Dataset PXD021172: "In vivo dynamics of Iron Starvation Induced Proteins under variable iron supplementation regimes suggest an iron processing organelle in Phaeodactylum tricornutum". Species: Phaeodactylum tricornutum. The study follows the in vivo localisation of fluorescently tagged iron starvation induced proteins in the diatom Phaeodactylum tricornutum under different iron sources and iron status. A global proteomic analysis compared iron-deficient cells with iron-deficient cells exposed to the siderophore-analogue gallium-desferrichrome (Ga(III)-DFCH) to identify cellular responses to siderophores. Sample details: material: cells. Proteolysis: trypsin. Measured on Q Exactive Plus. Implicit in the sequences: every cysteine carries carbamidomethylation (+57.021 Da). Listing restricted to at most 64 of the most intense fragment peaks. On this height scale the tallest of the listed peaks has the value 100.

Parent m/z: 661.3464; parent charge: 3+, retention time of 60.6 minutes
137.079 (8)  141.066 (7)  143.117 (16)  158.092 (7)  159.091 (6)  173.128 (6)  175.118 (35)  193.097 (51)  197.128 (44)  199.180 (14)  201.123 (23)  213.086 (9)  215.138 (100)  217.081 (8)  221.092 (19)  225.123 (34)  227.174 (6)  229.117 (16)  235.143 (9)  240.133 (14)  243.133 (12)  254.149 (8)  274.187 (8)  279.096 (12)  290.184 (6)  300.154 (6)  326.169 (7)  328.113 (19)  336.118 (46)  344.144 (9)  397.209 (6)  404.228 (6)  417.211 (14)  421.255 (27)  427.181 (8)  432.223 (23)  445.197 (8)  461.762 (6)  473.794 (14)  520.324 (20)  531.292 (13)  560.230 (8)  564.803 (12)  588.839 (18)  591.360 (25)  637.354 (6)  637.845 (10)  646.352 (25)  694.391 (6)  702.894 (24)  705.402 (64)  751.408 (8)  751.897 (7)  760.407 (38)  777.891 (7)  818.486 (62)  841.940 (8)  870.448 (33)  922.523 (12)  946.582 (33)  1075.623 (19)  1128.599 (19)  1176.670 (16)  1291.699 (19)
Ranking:
* ELGYDLDTEKLNAVFVR (high, 99%)
Calculated mass: 1981.0157 Da; Backbone bonds with an ion: 15 of 16; From protein: 2-isopropylmalate synthase (PTTT1_LOCUS46617, A0A8J9SG73); Protein positions: 451-467; Taxon: Phaeodactylum tricornutum; Measured neutral mass: 1981.017 Da; Residues whose order the peaks leave open: E1-L2
Peak labels: 175.118 (y1), 274.187 (y2), 421.255 (y3), 520.324 (y4), 591.360 (y5), 705.402 (y6), 818.486 (y7), 946.582 (y8), 473.794 (y8²⁺), 1075.623 (y9), 1176.670 (y10), 588.839 (y10²⁺), 1291.699 (y11), 646.352 (y11²⁺), 702.894 (y12²⁺), 760.407 (y13²⁺), 841.940 (y14²⁺), 870.448 (y15²⁺), 243.133 (b2), 300.154 (b3), 158.092 (y1-NH3), 404.228 (y3-NH3), 637.845 (y11-NH3²⁺), 751.408 (y13-H2O²⁺), 751.897 (y13-NH3²⁺), 225.123 (b2-H2O), 560.230 (b5-H2O), 215.138 (a2), 193.097 (internal-GY-CO), 201.123 (internal-DL-CO), 217.081 (internal-DT), 221.092 (internal-GY), 229.117 (internal-DL), 279.096 (internal-YD), 336.118 (internal-GYD), 344.144 (internal-DLD), 432.223 (internal-NAVF)